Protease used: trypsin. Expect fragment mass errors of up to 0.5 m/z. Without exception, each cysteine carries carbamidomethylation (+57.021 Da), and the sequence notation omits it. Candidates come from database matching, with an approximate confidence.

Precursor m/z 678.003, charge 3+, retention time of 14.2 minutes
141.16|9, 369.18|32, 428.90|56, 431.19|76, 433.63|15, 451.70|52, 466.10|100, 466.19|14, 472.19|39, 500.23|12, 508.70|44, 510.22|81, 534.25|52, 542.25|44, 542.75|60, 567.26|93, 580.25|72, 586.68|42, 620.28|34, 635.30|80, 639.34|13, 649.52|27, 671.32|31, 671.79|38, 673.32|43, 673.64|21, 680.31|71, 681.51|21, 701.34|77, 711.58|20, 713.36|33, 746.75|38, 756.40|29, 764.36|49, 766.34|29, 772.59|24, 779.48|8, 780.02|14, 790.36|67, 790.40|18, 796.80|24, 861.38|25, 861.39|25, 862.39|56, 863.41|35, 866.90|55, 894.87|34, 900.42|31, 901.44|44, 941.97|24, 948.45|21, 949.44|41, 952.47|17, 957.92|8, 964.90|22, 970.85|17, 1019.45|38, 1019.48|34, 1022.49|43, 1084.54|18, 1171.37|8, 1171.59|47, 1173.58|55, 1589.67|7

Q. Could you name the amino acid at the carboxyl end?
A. K, that is, lysine.

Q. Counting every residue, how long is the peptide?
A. The peptide has 18 residues.

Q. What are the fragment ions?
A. 620.28 y5+ | 764.36 y7+ +SG | 861.38 y8+ +P | 431.19 y8++ | 948.45 y9+ +S | 1019.45 y10+ +A | 510.22 y10++ | 567.26 y11++ +I | 866.90 y15++ | 671.32 b5+ | 772.59 b6+ +T | 900.42 b7+ +Q | 1084.54 b9+ +IA | 542.75 b9++ | 1171.59 b10+ +S | 586.68 b10++ | 635.30 b11++ +P | 894.87 b16++ | 466.19 y9-NH3++ or y9-H2O++

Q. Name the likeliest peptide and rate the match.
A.
#1 GEIEK[+114.0429]TQIASPSGTQM[+15.9949]PK, 99%

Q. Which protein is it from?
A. Protein kinase A (B5THA3), residues 49 to 66.

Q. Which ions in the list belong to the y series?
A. y5, y7, y8, y9, y10, y11 and y15.